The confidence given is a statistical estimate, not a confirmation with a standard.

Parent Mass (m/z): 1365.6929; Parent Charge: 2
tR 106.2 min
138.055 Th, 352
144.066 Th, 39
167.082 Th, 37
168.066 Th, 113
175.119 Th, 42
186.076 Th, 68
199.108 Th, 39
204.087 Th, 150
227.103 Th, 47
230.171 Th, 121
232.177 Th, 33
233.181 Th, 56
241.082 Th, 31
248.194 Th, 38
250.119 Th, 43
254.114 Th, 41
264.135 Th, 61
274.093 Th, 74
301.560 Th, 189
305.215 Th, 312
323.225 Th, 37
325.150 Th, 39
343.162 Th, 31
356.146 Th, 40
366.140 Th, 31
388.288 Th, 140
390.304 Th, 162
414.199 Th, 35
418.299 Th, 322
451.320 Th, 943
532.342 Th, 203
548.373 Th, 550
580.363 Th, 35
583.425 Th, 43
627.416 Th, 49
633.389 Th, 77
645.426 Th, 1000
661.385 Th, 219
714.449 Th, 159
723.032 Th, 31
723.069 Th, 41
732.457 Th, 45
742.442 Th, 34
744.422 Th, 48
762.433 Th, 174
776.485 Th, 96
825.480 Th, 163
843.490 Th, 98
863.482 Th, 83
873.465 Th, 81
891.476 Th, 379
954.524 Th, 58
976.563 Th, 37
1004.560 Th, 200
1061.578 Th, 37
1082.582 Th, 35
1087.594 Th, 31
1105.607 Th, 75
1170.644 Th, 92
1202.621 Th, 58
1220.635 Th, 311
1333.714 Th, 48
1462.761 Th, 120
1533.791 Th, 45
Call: [TMTpro]-LNETELTDLEAQQES[Phospho]PPK[TMTpro] (prob. 99%)
PTMs: a TMTpro tag on the N-terminus, phosphorylation on S15 and a TMTpro tag on K18
Formula: C102[13C]14H191N24[15N]4O44P
Mass error: +2.0 ppm
Backbone bonds with an ion: 14 of 17
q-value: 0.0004
Protein: Zinc transporter ZIP10 (Slc39a10, Q6P5F6)
Location: 579-596
Organism: Mus musculus
Neutral mass: 2729.371 Da
Order not fixed by the main ion series: Q12-S15
Peak annotations:
451.32,y1+
548.37,y2+
645.43,y3+
418.30,b1+
532.34,b2+
661.39,b3+
762.43,b4+
891.48,b5+
1004.56,b6+
1105.61,b7+
1220.64,b8+
1333.71,b9+
1462.76,b10+
1533.79,b11+
627.42,y3-H2O+
714.45,y4-H3PO4+
843.49,y5-H3PO4+
1170.64,y8-H3PO4+
744.42,b4-H2O+
873.47,b5-H2O+
1087.59,b7-H2O+
1202.62,b8-H2O+
390.30,a1+
633.39,a3+
863.48,a5+
976.56,a6+
305.22,tag ion

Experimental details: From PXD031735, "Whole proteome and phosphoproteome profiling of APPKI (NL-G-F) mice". organism=Mus musculus. The sample: material: brain. Digestion was done with trypsin. Setup: Q Exactive HF, HCD.